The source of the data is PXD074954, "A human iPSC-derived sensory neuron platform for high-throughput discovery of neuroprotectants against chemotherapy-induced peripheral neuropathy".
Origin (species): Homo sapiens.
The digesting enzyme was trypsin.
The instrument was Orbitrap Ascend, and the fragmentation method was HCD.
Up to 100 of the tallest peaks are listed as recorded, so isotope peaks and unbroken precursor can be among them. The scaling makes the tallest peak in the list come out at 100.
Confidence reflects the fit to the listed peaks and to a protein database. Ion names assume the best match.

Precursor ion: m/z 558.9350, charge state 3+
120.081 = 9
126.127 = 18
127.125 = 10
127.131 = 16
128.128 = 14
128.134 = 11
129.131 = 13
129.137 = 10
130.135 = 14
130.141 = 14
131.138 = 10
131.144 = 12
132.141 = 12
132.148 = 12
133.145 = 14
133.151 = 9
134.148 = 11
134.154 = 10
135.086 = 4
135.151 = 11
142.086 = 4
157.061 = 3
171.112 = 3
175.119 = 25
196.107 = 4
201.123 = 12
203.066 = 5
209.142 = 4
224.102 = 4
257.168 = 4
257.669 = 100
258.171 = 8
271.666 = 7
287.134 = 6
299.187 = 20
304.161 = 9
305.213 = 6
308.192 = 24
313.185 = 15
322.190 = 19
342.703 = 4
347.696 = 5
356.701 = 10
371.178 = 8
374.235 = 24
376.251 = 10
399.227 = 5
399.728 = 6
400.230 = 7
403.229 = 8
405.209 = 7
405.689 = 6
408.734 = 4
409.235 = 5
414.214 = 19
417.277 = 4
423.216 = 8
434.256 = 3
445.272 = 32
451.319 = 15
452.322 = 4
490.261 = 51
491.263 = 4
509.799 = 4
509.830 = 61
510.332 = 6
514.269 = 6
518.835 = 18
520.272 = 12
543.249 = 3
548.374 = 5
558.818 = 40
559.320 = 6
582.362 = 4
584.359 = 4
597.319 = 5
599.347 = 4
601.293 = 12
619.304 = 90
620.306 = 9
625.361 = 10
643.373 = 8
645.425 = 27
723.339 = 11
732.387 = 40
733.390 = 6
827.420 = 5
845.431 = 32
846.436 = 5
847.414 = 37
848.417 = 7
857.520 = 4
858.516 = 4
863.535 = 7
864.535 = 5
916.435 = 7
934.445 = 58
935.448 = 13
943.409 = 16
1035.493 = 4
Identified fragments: 175.119 y(1) +R, 304.161 y(2) +E, 403.229 y(3) +V, 490.261 y(4) +S, 619.304 y(5) +E, 732.387 y(6) +I, 847.414 y(7) +D, 934.445 y(8) +S, 1035.493 y(9) +T, 376.251 b(1) +(tmtpro)-A, 543.249 b(2) +S(ph), 943.409 b(6), 287.134 y(2)-NH3, 601.293 y(5)-H2O, 916.435 y(8)-H2O, 445.272 b(2)-H3PO4, 643.373 b(4)-H3PO4, 723.339 b(4)-H2O, 845.431 b(6)-H3PO4, 203.066 int. SD, 305.213 intact tag, 126.127 tag reporter, 127.125 tag reporter, 127.131 tag reporter, 128.128 tag reporter, 128.134 tag reporter, 129.131 tag reporter, 129.137 tag reporter, 130.135 tag reporter, 130.141 tag reporter, 131.138 tag reporter, 131.144 tag reporter, 132.141 tag reporter, 132.148 tag reporter, 133.145 tag reporter, 133.151 tag reporter, 134.148 tag reporter, 134.154 tag reporter, 135.151 tag reporter, 491.263 y(4) 13C, 620.306 y(5) 13C, 733.390 y(6) 13C, 846.436 b(6)-H3PO4 13C, 848.417 y(7) 13C, 935.448 y(8) 13C
Peptide: (tmtpro)-AS(ph)PTSDIESVER 99%
Mods: a TMTpro tag on the N-terminus and phosphorylation on S2 | Chemical formula: C60[13C]7H113N16[15N]2O29P | Theoretical neutral mass: 1673.7834 Da | Matched intensity: 54% | Bond coverage: 11 of 11 | Taxon: Homo sapiens | Measured neutral mass: 1673.783 Da | Residues the ladder does not order: none